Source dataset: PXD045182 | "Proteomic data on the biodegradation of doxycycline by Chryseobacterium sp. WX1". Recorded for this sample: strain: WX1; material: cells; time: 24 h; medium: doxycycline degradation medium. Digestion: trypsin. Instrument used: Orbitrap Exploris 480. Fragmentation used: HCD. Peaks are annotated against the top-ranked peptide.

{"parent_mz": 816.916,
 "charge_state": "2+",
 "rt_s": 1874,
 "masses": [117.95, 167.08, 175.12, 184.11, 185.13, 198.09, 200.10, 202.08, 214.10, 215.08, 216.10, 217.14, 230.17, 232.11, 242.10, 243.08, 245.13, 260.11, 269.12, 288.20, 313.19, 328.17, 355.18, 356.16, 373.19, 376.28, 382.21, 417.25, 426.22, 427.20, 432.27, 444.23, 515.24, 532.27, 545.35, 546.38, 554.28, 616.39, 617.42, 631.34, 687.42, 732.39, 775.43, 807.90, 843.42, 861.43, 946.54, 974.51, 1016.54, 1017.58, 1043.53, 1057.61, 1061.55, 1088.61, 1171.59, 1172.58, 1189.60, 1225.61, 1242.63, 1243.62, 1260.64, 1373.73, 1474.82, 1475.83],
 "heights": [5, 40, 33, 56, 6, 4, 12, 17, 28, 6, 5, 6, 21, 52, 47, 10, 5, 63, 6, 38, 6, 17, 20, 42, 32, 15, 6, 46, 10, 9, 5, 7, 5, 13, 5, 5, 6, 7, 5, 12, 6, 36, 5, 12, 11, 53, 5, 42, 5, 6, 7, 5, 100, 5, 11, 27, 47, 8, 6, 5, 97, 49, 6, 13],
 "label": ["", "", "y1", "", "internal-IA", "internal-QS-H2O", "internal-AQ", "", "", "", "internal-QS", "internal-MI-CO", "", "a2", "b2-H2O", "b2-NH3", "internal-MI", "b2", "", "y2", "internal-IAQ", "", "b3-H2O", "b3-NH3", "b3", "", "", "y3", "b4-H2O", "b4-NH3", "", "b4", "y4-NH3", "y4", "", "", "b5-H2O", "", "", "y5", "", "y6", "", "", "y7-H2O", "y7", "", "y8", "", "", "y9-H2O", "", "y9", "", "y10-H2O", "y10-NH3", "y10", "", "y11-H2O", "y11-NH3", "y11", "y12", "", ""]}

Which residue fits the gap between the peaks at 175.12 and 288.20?
Gap 113.08: leucine or isoleucine (L/I), residue mass 113.08.

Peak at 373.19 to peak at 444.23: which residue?
Measured gap 71.04 versus residue mass 71.04: a match to alanine (A).

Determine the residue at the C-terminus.
Arginine (R).

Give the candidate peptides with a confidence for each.
1) QMIAQSIETVDEIR (high, 99%)

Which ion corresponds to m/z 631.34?
m/z 631.34 corresponds to y5, i.e. the last 5 residues (VDEIR), charge 1+.